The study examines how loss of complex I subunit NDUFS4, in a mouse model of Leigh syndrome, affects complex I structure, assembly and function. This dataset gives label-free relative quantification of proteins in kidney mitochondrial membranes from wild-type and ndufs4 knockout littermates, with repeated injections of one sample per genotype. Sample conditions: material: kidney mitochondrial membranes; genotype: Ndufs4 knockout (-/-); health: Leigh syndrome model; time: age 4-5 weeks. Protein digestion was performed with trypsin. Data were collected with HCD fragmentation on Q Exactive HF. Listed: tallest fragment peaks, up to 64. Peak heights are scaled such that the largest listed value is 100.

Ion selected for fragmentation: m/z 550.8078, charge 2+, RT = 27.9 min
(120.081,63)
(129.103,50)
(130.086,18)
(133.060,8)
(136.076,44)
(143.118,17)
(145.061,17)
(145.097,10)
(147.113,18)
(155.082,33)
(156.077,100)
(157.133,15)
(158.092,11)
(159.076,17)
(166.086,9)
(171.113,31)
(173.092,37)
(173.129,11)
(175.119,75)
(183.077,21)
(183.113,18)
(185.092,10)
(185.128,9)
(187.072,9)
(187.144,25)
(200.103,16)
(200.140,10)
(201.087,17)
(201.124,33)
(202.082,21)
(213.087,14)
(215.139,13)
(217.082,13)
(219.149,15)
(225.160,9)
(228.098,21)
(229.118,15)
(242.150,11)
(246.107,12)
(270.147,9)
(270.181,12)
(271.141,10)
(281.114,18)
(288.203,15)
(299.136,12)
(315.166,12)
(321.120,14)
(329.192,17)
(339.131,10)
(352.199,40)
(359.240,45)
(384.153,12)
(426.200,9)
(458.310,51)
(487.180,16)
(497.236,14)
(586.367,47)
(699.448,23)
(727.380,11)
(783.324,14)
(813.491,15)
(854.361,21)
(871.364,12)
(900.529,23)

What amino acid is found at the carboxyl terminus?
Arginine (R)

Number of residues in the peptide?
10 amino acid residues.

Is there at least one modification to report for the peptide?
Nope.

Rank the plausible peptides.
EASNLQVAIR (0.99)

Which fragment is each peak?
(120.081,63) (unassigned)
(129.103,50) (unassigned)
(130.086,18) (unassigned)
(133.060,8) (unassigned)
(136.076,44) (unassigned)
(143.118,17) (unassigned)
(145.061,17) (unassigned)
(145.097,10) (unassigned)
(147.113,18) (unassigned)
(155.082,33) (unassigned)
(156.077,100) (unassigned)
(157.133,15) (unassigned)
(158.092,11) (y(1)-NH3+)
(159.076,17) (unassigned)
(166.086,9) (unassigned)
(171.113,31) (unassigned)
(173.092,37) (a(2)+)
(173.129,11) (unassigned)
(175.119,75) (y(1)+)
(183.077,21) (b(2)-H2O+)
(183.113,18) (unassigned)
(185.092,10) (unassigned)
(185.128,9) (unassigned)
(187.072,9) (unassigned)
(187.144,25) (unassigned)
(200.103,16) (unassigned)
(200.140,10) (unassigned)
(201.087,17) (b(2)+)
(201.124,33) (unassigned)
(202.082,21) (unassigned)
(213.087,14) (unassigned)
(215.139,13) (unassigned)
(217.082,13) (unassigned)
(219.149,15) (unassigned)
(225.160,9) (unassigned)
(228.098,21) (unassigned)
(229.118,15) (unassigned)
(242.150,11) (unassigned)
(246.107,12) (unassigned)
(270.147,9) (unassigned)
(270.181,12) (unassigned)
(271.141,10) (unassigned)
(281.114,18) (unassigned)
(288.203,15) (y(2)+)
(299.136,12) (unassigned)
(315.166,12) (int(SNL))
(321.120,14) (unassigned)
(329.192,17) (unassigned)
(339.131,10) (unassigned)
(352.199,40) (unassigned)
(359.240,45) (y(3)+)
(384.153,12) (b(4)-H2O+)
(426.200,9) (unassigned)
(458.310,51) (y(4)+)
(487.180,16) (unassigned)
(497.236,14) (b(5)-H2O+)
(586.367,47) (y(5)+)
(699.448,23) (y(6)+)
(727.380,11) (unassigned)
(783.324,14) (unassigned)
(813.491,15) (y(7)+)
(854.361,21) (unassigned)
(871.364,12) (unassigned)
(900.529,23) (y(8)+)

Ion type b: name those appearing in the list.
b2.

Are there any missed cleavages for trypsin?
Count: 0.

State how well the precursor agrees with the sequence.
The theoretical m/z is 550.8066, which gives an error of +2.2 ppm.

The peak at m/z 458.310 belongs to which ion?
m/z 458.310 is due to y(4)+, that is, the last 4 residues (VAIR), charge 1+.